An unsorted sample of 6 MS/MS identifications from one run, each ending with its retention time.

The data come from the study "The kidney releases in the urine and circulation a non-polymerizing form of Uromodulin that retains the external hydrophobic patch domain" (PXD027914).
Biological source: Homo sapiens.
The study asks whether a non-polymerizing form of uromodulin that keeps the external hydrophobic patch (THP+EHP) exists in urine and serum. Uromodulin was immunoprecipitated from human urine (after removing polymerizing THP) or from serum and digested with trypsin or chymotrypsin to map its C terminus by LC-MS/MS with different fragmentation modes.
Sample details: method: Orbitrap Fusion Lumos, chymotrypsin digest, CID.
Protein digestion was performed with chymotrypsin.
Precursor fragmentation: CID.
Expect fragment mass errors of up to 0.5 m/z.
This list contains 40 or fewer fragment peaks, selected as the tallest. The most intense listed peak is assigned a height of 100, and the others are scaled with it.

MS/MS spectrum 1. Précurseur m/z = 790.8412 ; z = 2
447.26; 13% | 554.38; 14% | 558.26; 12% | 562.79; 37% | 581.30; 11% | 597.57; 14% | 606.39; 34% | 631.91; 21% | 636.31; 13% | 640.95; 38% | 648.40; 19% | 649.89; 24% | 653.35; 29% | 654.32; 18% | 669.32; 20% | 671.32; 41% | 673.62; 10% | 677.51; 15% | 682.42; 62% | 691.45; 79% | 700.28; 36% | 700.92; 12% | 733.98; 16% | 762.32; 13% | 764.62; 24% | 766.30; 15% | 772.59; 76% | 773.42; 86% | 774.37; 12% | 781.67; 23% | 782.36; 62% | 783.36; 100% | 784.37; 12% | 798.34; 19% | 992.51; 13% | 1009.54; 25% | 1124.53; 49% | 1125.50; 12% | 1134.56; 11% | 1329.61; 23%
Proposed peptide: NHNRFNPEDSSTY
Estimated confidence: 99%
Peak identities:
- b6, 783.36
- b9, 1124.53
- b9(2+), 562.79
- b12(2+), 700.28
- b10(2+), 606.39
- b8, 1009.54
- b11(2+), 649.89
- parent-18(2+), 781.67
- y11, 1329.61
- b5, 669.32
- y7, 798.34
- y12(2+), 733.98
- b6-17, 766.30
- b8-17, 992.51
- b9 M+1, 1125.50
- b6 M+1, 784.37
Retention time: 24.9 min

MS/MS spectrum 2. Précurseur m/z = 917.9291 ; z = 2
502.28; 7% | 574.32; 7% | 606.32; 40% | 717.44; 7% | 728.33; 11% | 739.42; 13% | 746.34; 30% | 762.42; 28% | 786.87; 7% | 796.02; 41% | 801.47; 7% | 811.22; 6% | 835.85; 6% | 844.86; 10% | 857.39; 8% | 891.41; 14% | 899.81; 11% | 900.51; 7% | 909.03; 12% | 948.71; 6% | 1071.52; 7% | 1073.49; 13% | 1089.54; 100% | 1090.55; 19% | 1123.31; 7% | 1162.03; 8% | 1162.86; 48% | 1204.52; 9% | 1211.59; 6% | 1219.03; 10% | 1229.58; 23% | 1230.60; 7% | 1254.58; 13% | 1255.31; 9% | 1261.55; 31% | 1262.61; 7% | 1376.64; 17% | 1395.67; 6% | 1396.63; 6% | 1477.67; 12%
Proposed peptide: IMLTDGDPTEGVTDRSQ
Estimated confidence: 99%
Peak identities:
- y10, 1089.54
- y15(2+), 796.02
- y5, 606.32
- y12, 1261.55
- b7, 746.34
- y7, 762.42
- b12, 1229.58
- y10 M+1, 1090.55
- y13, 1376.64
- y8, 891.41
- b10, 1073.49
- y14(2+), 739.42
- parent-18(2+), 909.03
- y14, 1477.67
- b7-18, 728.33
- b16(2+), 844.86
- y11, 1204.52
- b5, 574.32
- y10-18, 1071.52
- y15-18(2+), 786.87
- y12 M+1, 1262.61
- b12 M+1, 1230.60
- b15(2+), 801.47
- b12-18, 1211.59
Retention time: 59.9 min

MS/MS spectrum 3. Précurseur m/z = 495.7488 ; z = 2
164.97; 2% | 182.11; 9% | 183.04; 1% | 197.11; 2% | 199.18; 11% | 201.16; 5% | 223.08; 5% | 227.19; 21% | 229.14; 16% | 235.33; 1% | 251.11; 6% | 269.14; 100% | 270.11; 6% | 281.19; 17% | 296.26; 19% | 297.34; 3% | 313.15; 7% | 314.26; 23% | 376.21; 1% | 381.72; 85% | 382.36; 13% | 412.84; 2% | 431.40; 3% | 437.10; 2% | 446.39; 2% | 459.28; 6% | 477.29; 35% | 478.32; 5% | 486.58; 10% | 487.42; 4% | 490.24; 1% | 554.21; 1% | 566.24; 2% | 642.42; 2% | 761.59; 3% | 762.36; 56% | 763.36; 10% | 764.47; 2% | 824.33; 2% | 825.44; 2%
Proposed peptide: VEPVEDRF
Estimated confidence: 99%
Peak identities:
- y6(2+), 381.72
- y6, 762.36
- b2, 229.14
- parent-18(2+), 486.58
- y6 M+1, 763.36
- a2, 201.16
- y7(2+), 446.39
- b7, 825.44
Retention time: 34.0 min

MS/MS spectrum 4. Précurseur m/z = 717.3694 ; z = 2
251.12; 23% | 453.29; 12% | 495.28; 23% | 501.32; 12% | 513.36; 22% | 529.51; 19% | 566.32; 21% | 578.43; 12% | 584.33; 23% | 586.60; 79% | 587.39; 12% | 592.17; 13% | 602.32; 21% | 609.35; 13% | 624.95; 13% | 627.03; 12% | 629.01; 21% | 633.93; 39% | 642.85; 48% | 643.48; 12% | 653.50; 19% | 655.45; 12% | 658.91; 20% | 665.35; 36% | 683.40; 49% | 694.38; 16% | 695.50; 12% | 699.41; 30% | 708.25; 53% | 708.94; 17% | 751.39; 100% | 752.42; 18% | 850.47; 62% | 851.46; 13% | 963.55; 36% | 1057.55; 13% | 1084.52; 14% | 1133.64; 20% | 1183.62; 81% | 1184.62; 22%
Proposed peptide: AGGDGLLVGSEKVTM
Estimated confidence: 99%
Peak identities:
- y7, 751.39
- b13, 1183.62
- y8, 850.47
- parent-18(2+), 708.25
- b8, 683.40
- b14(2+), 642.85
- y9, 963.55
- b8-18, 665.35
- b7, 584.33
- y2, 251.12
- b13 M+1, 1184.62
- b7-18, 566.32
- y11, 1133.64
- y13(2+), 653.50
- y7 M+1, 752.42
- y6, 694.38
- b12, 1084.52
- y12(2+), 624.95
- y8 M+1, 851.46
- b6-18, 453.29
Retention time: 74.5 min

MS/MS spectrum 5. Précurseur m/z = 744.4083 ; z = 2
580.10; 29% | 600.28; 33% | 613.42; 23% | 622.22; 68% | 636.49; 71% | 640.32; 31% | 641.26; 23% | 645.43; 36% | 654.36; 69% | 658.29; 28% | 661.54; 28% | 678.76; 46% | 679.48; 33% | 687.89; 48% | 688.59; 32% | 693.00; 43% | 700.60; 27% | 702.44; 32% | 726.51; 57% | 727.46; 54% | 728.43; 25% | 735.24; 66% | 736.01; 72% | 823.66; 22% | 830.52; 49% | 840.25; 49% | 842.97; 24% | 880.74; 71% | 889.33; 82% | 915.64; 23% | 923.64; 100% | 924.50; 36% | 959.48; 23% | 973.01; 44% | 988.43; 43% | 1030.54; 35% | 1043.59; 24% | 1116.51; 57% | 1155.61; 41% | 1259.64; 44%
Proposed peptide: SEIDNVKKQISNL
Estimated confidence: 99%
Peak identities:
- y11(2+), 636.49
- parent-18(2+), 735.24
- y7, 830.52
- b10, 1155.61
- y6, 702.44
- y10(2+), 580.10
- b6, 658.29
- y9, 1043.59
Retention time: 71.5 min

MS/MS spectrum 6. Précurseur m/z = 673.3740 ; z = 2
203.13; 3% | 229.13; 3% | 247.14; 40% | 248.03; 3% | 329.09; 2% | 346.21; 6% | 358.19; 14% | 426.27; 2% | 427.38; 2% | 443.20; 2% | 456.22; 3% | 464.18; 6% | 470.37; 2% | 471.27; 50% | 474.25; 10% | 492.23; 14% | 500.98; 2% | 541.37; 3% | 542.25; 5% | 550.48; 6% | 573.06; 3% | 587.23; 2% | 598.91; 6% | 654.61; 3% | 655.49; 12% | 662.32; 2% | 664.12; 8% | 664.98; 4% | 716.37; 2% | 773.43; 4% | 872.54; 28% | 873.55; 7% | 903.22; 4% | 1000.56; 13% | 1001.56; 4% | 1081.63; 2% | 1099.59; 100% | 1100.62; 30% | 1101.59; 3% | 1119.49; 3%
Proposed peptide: LIDKTTTVQVPM
Estimated confidence: 99%
Peak identities:
- b10, 1099.59
- y2, 247.14
- b10 M+1, 1100.62
- b8, 872.54
- b9-17(2+) or b9-18(2+), 492.23
- b9, 1000.56
- b6-17, 655.49
- y4, 474.25
- parent-18(2+), 664.12
- b8 M+1, 873.55
- y3, 346.21
- b9 M+1, 1001.56
- b7, 773.43
- y4-18, 456.22
- y10, 1119.49
- y2-18, 229.13
- b4, 470.37
- b10-18, 1081.63
Retention time: 61.5 min